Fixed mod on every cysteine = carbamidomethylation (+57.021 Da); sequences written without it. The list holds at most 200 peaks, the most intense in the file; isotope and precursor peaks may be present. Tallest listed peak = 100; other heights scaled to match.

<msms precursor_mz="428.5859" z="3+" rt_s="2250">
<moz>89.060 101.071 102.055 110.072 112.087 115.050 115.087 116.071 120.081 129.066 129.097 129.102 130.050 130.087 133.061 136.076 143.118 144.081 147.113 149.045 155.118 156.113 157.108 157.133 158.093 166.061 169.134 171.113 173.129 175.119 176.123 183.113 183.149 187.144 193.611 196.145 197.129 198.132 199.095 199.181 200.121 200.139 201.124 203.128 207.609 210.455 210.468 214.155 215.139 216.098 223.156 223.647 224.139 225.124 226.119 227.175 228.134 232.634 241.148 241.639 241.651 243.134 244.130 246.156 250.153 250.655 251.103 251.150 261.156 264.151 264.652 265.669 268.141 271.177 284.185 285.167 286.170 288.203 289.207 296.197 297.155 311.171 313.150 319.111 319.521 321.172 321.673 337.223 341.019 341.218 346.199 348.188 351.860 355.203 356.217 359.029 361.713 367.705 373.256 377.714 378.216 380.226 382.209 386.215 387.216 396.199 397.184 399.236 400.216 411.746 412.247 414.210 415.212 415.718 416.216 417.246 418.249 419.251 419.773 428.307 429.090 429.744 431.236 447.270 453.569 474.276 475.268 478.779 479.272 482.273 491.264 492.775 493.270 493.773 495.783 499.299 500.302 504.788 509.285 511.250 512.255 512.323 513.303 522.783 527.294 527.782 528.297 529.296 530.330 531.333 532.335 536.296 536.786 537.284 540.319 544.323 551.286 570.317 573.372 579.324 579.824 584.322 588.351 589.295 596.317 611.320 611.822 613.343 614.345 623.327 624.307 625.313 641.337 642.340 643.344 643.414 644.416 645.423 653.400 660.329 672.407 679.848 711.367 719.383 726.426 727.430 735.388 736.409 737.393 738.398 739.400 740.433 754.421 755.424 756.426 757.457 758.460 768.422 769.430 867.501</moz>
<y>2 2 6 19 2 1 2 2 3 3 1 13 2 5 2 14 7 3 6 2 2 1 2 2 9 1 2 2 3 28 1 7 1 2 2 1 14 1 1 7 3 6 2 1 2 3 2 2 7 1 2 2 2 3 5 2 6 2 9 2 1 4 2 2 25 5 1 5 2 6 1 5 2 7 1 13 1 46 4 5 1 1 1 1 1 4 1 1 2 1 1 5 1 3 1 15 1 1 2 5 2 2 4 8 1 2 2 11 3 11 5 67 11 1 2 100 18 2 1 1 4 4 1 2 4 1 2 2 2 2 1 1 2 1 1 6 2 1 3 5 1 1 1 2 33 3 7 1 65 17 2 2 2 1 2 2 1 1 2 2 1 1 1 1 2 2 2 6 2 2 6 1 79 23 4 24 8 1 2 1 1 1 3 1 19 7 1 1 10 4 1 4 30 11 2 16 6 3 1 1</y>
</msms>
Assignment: RQEINLIELR
Posterior probability: 0.99
Competing matches: none
PTMs: none
Calculated mass: 1282.7357 Da
Intensity explained: 70%
Bonds covered: 8 of 9
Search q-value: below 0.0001
Organism: Cupriavidus necator
Ions assigned:
m/z 417.246: y3
m/z 641.337: b5
m/z 414.210: b3
m/z 530.330: y4
m/z 288.203: y2
m/z 527.294: b4
m/z 754.421: b6
m/z 175.119: y1
m/z 643.414: y5
m/z 642.340: b5 M+1
m/z 726.426: a6
m/z 418.249: y3 M+1
m/z 531.333: y4 M+1
m/z 757.457: y6
m/z 285.167: b2
m/z 399.236: y3-H2O
m/z 415.212: b3 M+1
m/z 755.424: b6 M+1
m/z 737.393: b6-NH3
m/z 158.093: y1-NH3
m/z 386.215: a3
m/z 644.416: y5 M+1
m/z 727.430: a6 M+1
m/z 528.297: b4 M+1
m/z 271.177: y2-NH3
m/z 199.181: LI-CO internal
m/z 215.139: EI-CO internal
m/z 228.134: IN internal
m/z 758.460: y6 M+1
m/z 624.307: b5-NH3
m/z 613.343: a5
m/z 200.139: IN-CO internal
m/z 264.151: b4^2
m/z 499.299: a4
m/z 102.055: Imm-E
m/z 265.669: y4^2
m/z 377.714: b6^2
m/z 289.207: y2 M+1
m/z 738.398: b6-NH3 M+1
m/z 243.134: EI internal
m/z 643.344: b5 M+2
m/z 740.433: y6-NH3
m/z 321.172: b5^2
m/z 400.216: y3-NH3
m/z 225.124: EI-H2O internal
m/z 509.285: b4-H2O
m/z 200.121: y3-H2O^2
m/z 227.175: LI internal
m/z 532.335: y4 M+2
m/z 419.251: y3 M+2
m/z 397.184: b3-NH3
m/z 207.609: b3^2
m/z 101.071: Imm-Q
m/z 112.087: Imm-R-NH3
m/z 416.216: b3 M+2
m/z 157.108: y1-H2O
m/z 614.345: a5 M+1
m/z 378.216: b6^2 M+1
m/z 623.327: b5-H2O
m/z 396.199: b3-H2O
m/z 756.426: b6 M+2
m/z 500.302: a4 M+1
m/z 268.141: b2-NH3
m/z 264.652: b4^2 M+1
m/z 387.216: a3 M+1
m/z 625.313: b5-NH3 M+1
m/z 645.423: y5 M+2
m/z 321.673: b5^2 M+1
m/z 356.217: LIE internal
m/z 286.170: b2 M+1
m/z 341.218: INL internal
m/z 739.400: b6-NH3 M+2
m/z 529.296: b4 M+2
m/z 736.409: b6-H2O
m/z 176.123: y1 M+1
m/z 199.095: b3-NH3^2
m/z 513.303: y4-NH3
m/z 512.323: y4-H2O
m/z 867.501: b7

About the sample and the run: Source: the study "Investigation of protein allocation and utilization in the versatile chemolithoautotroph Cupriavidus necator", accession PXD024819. Species: Cupriavidus necator H16. Conditions of this sample: strain: H16 (DSM 428); genome: GCA_000009285.2; material: whole cells; setting: chemostat steady state; medium: minimal medium, ammonium limitation (fructose carbon source); dilution rate: 0.25 per hour. The protein sample was treated with trypsin for digestion. Acquisition details: instrument Q Exactive HF, fragmentation HCD.